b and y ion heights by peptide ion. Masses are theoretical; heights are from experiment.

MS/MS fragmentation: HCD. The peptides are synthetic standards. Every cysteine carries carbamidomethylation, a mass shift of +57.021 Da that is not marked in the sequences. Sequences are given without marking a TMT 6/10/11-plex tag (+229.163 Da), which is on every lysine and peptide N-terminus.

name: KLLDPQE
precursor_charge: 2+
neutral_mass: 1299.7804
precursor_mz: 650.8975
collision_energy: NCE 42
mz_values: [276.119, 373.172, 464.815, 513.342, 577.371, 587.428, 700.512, 813.596, 928.623]
intensity_values: [20, 80, 1000, 30, 30, 90, 60, 30, 100]
label: ["y2", "y3", "b4(2+)", "b5(2+)", "b6(2+)", "b1", "b2", "b3", "b4"]

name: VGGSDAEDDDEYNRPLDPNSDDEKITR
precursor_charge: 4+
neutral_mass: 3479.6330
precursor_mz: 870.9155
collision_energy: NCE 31
mz_values: [329.239, 438.279, 495.793, 645.341, 702.370, 764.387, 802.729, 841.072, 864.952, 876.879, 946.107, 960.447, 1039.461, 1075.474, 1190.501, 1246.038, 1303.552]
intensity_values: [37, 111, 148, 74, 1000, 111, 74, 74, 74, 37, 37, 37, 704, 74, 74, 37, 37]
label: ["b1", "y5(2+)", "y6(2+)", "b5", "y10(2+)", "y17(3+)", "y18(3+)", "y19(3+)", "y13(2+)", "b14(2+)", "y22(3+)", "b8", "b17(2+)", "b9", "b10", "b21(2+)", "b22(2+)"]

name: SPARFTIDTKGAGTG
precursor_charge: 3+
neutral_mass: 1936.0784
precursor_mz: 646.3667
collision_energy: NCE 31
mz_values: [177.087, 234.108, 317.202, 321.200, 362.167, 394.734, 445.258, 485.292, 501.800, 559.314, 609.838, 719.425, 788.462, 810.949, 820.473, 889.509, 935.500, 1117.620, 1296.700]
intensity_values: [30, 10, 120, 90, 20, 10, 20, 20, 40, 1000, 20, 30, 10, 150, 330, 10, 60, 20, 20]
label: ["y2", "y3", "b1", "b4(2+)", "y5", "b5(2+)", "b6(2+)", "b3", "b7(2+)", "b8(2+)", "b9(2+)", "y6", "b5", "y14(2+)", "y7", "b6", "y8", "b8", "y11"]

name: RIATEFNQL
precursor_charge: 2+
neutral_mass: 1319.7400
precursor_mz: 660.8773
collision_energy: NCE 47
mz_values: [132.102, 336.224, 386.271, 400.745, 474.279, 499.355, 531.301, 570.393, 671.440, 800.483, 947.551, 1061.594]
intensity_values: [210, 170, 560, 1000, 210, 70, 290, 110, 160, 610, 70, 140]
label: ["y1", "b4(2+)", "b1", "b5(2+)", "b6(2+)", "b2", "b7(2+)", "b3", "b4", "b5", "b6", "b7"]

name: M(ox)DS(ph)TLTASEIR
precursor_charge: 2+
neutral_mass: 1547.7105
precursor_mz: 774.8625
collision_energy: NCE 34
mz_values: [175.119, 288.203, 377.206, 417.246, 492.233, 504.278, 575.315, 676.362, 789.446, 890.494]
intensity_values: [570, 1000, 60, 50, 110, 70, 160, 210, 150, 250]
label: ["y1", "y2", "b1", "y3", "b2", "y4", "y5", "y6", "y7", "y8"]

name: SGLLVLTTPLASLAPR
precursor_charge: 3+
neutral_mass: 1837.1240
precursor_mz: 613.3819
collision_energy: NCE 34
mz_values: [175.119, 272.172, 343.209, 412.753, 456.293, 463.277, 487.308, 543.325, 600.392, 614.362, 699.460, 727.446, 812.544, 824.499, 913.592, 925.547, 1014.640, 1026.594, 1139.678]
intensity_values: [20, 70, 80, 250, 50, 50, 190, 150, 690, 330, 930, 120, 270, 1000, 70, 140, 50, 160, 20]
label: ["y1", "y2", "y3", "y8(2+)", "y4", "y9(2+)", "b3", "y5", "b4", "y6", "b5", "y7", "b6", "y8", "b7", "y9", "b8", "y10", "y11"]

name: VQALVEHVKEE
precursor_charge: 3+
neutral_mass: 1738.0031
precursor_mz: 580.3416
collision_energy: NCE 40
mz_values: [148.060, 329.239, 435.748, 457.297, 500.269, 503.798, 528.334, 553.332, 634.361, 641.418, 733.429, 740.487, 869.529, 999.531, 1006.588, 1098.599]
intensity_values: [30, 140, 190, 310, 30, 280, 960, 30, 900, 1000, 590, 550, 680, 120, 40, 30]
label: ["y1", "b1", "y5(2+)", "b2", "y6(2+)", "b7(2+)", "b3", "b8(2+)", "y3", "b4", "y4", "b5", "b6", "y6", "b7", "y7"]

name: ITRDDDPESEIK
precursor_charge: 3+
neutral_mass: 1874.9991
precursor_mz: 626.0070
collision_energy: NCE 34
mz_values: [358.219, 376.276, 415.732, 473.246, 489.360, 586.293, 618.402, 694.331, 705.434, 931.530, 945.484, 1046.557]
intensity_values: [20, 70, 150, 1000, 40, 20, 20, 20, 50, 210, 20, 10]
label: ["b4(2+)", "y1", "b5(2+)", "b6(2+)", "y2", "b8(2+)", "y3", "b10(2+)", "y4", "y6", "b6", "y7"]

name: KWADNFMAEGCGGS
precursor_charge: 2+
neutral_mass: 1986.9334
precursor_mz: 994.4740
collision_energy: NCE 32
mz_values: [106.050, 163.071, 220.093, 380.123, 437.145, 566.188, 587.428, 637.225, 676.365, 711.884, 768.265, 773.507, 776.405, 804.916, 844.545, 884.931, 913.442, 941.953, 959.571, 1073.614, 1220.683, 1351.723, 1422.760, 1551.803, 1608.824]
intensity_values: [21, 10, 31, 216, 134, 93, 330, 93, 1000, 835, 31, 103, 794, 351, 82, 155, 113, 103, 340, 175, 186, 206, 124, 62, 31]
label: ["y1", "y2", "y3", "y4", "y5", "y6", "b1", "y7", "b7(2+)", "b8(2+)", "y8", "b2", "b9(2+)", "b10(2+)", "b3", "b11(2+)", "b12(2+)", "b13(2+)", "b4", "b5", "b6", "b7", "b8", "b9", "b10"]

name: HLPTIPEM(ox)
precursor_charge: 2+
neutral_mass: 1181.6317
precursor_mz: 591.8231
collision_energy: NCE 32
mz_values: [166.053, 295.096, 339.710, 392.149, 396.252, 509.300, 678.414, 791.498, 1017.593]
intensity_values: [180, 90, 100, 1000, 110, 30, 220, 890, 30]
label: ["y1", "y2", "b4(2+)", "y3", "b5(2+)", "b7(2+)", "b4", "b5", "b7"]

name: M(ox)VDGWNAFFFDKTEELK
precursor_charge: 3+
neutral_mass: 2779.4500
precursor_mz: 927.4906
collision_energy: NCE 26
mz_values: [376.276, 377.206, 476.274, 489.360, 591.301, 603.379, 618.402, 660.892, 734.427, 747.445, 807.961, 848.493, 881.495, 917.014, 966.990, 974.035, 1019.482, 1082.035, 1095.585, 1146.556, 1153.099, 1202.633, 1575.714]
intensity_values: [140, 110, 60, 100, 280, 1000, 90, 30, 70, 30, 70, 50, 40, 80, 60, 50, 30, 40, 330, 40, 60, 40, 40]
label: ["y1", "b1", "b2", "y2", "b3", "y6(2+)", "y3", "y7(2+)", "y8(2+)", "y4", "y9(2+)", "y5", "y10(2+)", "y11(2+)", "b12(2+)", "y12(2+)", "b7", "b14(2+)", "y14(2+)", "b15(2+)", "y15(2+)", "y16(2+)", "b11"]

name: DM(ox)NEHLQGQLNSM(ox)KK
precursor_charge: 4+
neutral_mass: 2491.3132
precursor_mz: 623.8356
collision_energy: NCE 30
mz_values: [436.692, 493.234, 540.988, 541.326, 557.263, 586.675, 597.868, 649.803, 661.897, 690.408, 735.318, 754.437, 810.979]
intensity_values: [1000, 400, 100, 300, 400, 100, 200, 100, 100, 600, 200, 600, 200]
label: ["b5(2+)", "b6(2+)", "y10(3+)", "y5(2+)", "b7(2+)", "y11(3+)", "y6(2+)", "b9(2+)", "y7(2+)", "y8(2+)", "b4", "y9(2+)", "y10(2+)"]

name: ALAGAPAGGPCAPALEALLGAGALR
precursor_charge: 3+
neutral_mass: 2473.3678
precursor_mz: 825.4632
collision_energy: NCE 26
mz_values: [175.119, 288.203, 359.240, 416.262, 485.328, 487.299, 542.350, 544.320, 613.387, 626.375, 657.404, 661.893, 710.440, 770.488, 781.477, 790.435, 818.946, 838.498, 841.525, 847.456, 895.520, 931.501, 970.568, 1083.652, 1152.603, 1154.689, 1223.640, 1251.742, 1322.779, 1391.730, 1482.810, 1504.814, 1579.862, 1693.905]
intensity_values: [40, 30, 50, 160, 30, 140, 30, 610, 580, 330, 240, 50, 10, 140, 280, 280, 60, 250, 200, 30, 630, 100, 210, 110, 100, 60, 540, 1000, 90, 30, 20, 20, 30, 10]
label: ["y1", "y2", "y3", "y4", "b3", "y5", "b4", "y6", "b5", "y13(2+)", "y7", "y14(2+)", "b6", "y8", "b7", "y16(2+)", "y17(2+)", "b8", "y9", "y18(2+)", "b9", "y20(2+)", "y10", "y11", "b11", "y12", "b12", "y13", "y14", "b14", "y15", "b15", "y16", "y18"]